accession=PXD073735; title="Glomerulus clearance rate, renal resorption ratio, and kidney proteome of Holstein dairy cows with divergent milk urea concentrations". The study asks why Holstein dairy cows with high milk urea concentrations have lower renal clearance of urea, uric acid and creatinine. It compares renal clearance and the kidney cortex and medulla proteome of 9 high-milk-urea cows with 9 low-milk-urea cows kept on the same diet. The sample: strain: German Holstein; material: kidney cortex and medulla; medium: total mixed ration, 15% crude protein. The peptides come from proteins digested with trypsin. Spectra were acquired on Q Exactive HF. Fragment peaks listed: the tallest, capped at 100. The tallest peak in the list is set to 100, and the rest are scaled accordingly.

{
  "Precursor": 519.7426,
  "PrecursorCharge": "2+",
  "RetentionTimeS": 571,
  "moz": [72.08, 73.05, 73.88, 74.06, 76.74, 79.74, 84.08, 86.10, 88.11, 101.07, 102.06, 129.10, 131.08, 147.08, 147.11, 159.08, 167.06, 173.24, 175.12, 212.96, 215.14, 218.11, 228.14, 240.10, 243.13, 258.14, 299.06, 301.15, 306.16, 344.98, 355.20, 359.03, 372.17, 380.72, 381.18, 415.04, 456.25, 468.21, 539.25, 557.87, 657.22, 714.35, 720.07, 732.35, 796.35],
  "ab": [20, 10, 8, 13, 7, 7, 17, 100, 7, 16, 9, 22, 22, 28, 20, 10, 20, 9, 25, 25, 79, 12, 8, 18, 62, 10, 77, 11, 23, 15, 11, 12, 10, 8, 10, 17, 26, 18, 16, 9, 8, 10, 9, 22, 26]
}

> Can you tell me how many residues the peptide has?
It has 9 residues.

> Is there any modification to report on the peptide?
Yes, report oxidation on M8.

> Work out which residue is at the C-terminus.
K (lysine).

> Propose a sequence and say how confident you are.
LEEQASSM(+15.99)K (0.99)

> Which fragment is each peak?
y1 (147.11), y3 (381.18), y4 (468.21), y5 (539.25), y7 (796.35), b2 (243.13), b3 (372.17), y1-H2O (129.10), y7-CH4SO (732.35), a2 (215.14), imm K-NH3 (84.08), imm L/I (86.10), imm Q (101.07), imm E (102.06)

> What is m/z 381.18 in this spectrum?
What appears at m/z 381.18 is y3, namely the last 3 residues (SMK), charge 1+.